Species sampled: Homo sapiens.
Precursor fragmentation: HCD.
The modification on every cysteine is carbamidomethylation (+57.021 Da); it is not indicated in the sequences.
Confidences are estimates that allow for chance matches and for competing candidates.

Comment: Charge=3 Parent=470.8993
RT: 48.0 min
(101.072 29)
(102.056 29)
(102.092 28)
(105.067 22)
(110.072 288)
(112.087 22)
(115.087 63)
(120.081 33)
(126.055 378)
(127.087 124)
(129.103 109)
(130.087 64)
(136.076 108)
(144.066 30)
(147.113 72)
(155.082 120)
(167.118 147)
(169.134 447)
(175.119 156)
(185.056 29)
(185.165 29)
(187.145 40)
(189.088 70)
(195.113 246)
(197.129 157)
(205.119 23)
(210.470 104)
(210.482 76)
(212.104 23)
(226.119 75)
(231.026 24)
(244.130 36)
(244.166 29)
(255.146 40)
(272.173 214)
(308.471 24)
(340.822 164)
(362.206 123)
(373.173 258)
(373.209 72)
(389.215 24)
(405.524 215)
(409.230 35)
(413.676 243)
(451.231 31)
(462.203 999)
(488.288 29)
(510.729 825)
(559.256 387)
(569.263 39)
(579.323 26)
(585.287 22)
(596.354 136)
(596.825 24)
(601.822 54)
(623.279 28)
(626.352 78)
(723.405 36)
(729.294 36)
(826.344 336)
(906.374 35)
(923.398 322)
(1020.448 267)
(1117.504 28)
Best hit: PVPPPPPCCHPR
Posterior probability: 99%
Next best: none found
Mass error: +4.5 ppm
Share of listed intensity explained: 69%
Measured neutral mass: 1409.676 Da
Residues the ladder does not order: P1-V2
Assigned peaks:
(101.072 29) <n/a>
(102.056 29) <n/a>
(102.092 28) <n/a>
(105.067 22) <n/a>
(110.072 288) <immonium H>
(112.087 22) <immonium R-NH3>
(115.087 63) <n/a>
(120.081 33) <n/a>
(126.055 378) <n/a>
(127.087 124) <n/a>
(129.103 109) <n/a>
(130.087 64) <n/a>
(136.076 108) <n/a>
(144.066 30) <n/a>
(147.113 72) <n/a>
(155.082 120) <n/a>
(167.118 147) <internal-PP-CO>
(169.134 447) <a_2+>
(175.119 156) <y_1+>
(185.056 29) <n/a>
(185.165 29) <n/a>
(187.145 40) <n/a>
(189.088 70) <n/a>
(195.113 246) <internal-PP>
(197.129 157) <b_2+>
(205.119 23) <y_3++>
(210.470 104) <n/a>
(210.482 76) <n/a>
(212.104 23) <n/a>
(226.119 75) <n/a>
(231.026 24) <n/a>
(244.130 36) <n/a>
(244.166 29) <n/a>
(255.146 40) <y_2-NH3+>
(272.173 214) <y_2+>
(308.471 24) <n/a>
(340.822 164) <n/a>
(362.206 123) <n/a>
(373.173 258) <y_9+++>
(373.209 72) <n/a>
(389.215 24) <n/a>
(405.524 215) <y_10+++>
(409.230 35) <y_3+>
(413.676 243) <y_6++>
(451.231 31) <n/a>
(462.203 999) <y_7++>
(488.288 29) <b_5+>
(510.729 825) <y_8++>
(559.256 387) <y_9++>
(569.263 39) <y_4+>
(579.323 26) <n/a>
(585.287 22) <n/a>
(596.354 136) <n/a>
(596.825 24) <n/a>
(601.822 54) <n/a>
(623.279 28) <n/a>
(626.352 78) <n/a>
(723.405 36) <n/a>
(729.294 36) <y_5+>
(826.344 336) <y_6+>
(906.374 35) <y_7-NH3+>
(923.398 322) <y_7+>
(1020.448 267) <y_8+>
(1117.504 28) <y_9+>